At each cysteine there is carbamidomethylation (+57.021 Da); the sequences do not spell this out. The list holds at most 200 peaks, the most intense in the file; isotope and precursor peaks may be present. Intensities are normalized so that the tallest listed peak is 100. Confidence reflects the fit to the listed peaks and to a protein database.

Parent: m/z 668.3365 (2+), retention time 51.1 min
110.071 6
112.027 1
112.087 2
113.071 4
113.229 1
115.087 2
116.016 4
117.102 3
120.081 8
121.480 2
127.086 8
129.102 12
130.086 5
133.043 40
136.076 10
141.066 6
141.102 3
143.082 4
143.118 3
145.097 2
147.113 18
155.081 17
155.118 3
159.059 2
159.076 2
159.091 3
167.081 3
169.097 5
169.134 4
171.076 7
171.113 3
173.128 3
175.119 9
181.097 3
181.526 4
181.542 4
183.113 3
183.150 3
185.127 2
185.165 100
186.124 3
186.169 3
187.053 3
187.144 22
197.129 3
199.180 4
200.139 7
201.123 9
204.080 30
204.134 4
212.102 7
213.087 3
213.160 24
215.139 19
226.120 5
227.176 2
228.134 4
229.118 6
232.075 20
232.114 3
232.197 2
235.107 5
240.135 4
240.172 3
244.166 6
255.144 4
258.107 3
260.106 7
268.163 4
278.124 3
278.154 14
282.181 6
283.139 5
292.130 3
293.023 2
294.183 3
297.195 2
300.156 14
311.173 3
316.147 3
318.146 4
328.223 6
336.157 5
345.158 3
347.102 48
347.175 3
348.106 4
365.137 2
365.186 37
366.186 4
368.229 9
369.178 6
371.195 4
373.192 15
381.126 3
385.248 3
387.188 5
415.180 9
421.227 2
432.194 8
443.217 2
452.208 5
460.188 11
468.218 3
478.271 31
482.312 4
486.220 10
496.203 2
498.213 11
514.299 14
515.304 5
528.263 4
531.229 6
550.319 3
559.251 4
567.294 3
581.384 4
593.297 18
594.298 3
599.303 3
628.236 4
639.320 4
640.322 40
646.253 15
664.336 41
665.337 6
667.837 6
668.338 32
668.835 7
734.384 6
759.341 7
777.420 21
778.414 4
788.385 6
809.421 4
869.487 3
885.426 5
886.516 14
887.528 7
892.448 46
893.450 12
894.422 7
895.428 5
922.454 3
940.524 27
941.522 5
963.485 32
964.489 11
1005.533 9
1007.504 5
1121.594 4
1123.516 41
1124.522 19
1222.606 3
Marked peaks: 129.10 = y1-H2O, 130.09 = y1-NH3, 133.04 = immonium C(cam), 147.11 = y1, 185.17 = a2, 186.17 = a2 13C, 213.16 = b2, 278.15 = y2, 300.16 = int. ADI, 347.10 = int. CAD, 347.18 = y3-H2O, 348.11 = int. CAD 13C, 365.19 = y3, 366.19 = y3 13C, 371.20 = int. ADIA, 373.19 = b3, 387.19 = int. ADIS, 460.19 = int. CADI, 478.27 = y4, 559.25 = b5, 593.30 = y5, 594.30 = y5 13C, 664.34 = y6, 665.34 = y6 13C, 668.34 = p^2, 668.84 = p^2 13C, 777.42 = y7, 892.45 = y8, 893.45 = y8 13C, 963.49 = y9, 964.49 = y9 13C, 1123.52 = y10, 1124.52 = y10 13C
Leading candidate: LVCADIADISMK [0.99]
Formula: C56H98N14O19S2; Monoisotopic mass: 1334.6574 Da; Precursor neutral mass: 1334.658 Da

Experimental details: Biological source: Mus musculus. Sample conditions: material: liver extracellular matrix scaffold; genotype: wild type (Mfap2+/+ littermate); treatment: carbon tetrachloride (CCl4) injection; time: 8 weeks of CCl4; extract: decellularized insoluble matrix, in-solution digest. The enzyme used for digestion was trypsin. Mass spectrometer LTQ Orbitrap Elite, fragmentation HCD.